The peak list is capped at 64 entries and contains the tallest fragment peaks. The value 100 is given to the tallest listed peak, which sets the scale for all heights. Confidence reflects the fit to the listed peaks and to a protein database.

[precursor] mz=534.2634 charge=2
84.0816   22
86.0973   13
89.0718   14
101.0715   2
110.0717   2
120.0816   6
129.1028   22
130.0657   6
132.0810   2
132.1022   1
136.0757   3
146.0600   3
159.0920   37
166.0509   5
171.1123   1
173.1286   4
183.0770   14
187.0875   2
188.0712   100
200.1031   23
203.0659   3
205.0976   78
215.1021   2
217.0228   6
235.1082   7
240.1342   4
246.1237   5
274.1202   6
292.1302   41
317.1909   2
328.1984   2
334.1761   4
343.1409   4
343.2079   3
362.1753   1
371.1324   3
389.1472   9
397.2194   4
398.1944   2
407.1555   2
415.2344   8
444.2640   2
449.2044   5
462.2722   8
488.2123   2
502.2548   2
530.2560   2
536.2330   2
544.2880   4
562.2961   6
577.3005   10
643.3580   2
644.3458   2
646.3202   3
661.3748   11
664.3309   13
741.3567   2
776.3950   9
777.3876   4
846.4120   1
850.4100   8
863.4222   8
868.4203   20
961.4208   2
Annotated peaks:
205.0976,y1 +W
292.1302,y2 +S
407.1555,y3 +D
868.4203,y7
200.1031,b2 +AQ
328.1984,b3 +K
415.2344,b4 +S
562.2961,b5 +F
661.3748,b6 +V
776.3950,b7 +D
863.4222,b8 +S
187.0875,y1-H2O
274.1202,y2-H2O
389.1472,y3-H2O
488.2123,y4-H2O
850.4100,y7-H2O
183.0770,b2-NH3
397.2194,b4-H2O
544.2880,b5-H2O
643.3580,b6-H2O
644.3458,b6-NH3
846.4120,b8-NH3
203.0659,int DS
215.1021,int VD
235.1082,int SF
334.1761,int SFV
449.2044,int SFVD
462.2722,int KSFV
84.0816,Imm-K-NH3
101.0715,Imm-Q
120.0816,Imm-F
159.0920,Imm-W
Putative peptide: AQKSFVDSW
Estimated confidence: 99%
PTMs: none
Theoretical neutral mass: 1066.5084 Da
Explained intensity: 59%
Backbone bonds with an ion: 7 of 8
Measured neutral mass: 1066.512 Da
Stretches of unproven order: A1-Q2

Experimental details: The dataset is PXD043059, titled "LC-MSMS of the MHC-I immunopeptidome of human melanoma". In terms of species, the sample is from Homo sapiens. The experiment did not involve protease digestion of the sample. Spectra were acquired on orbitrap.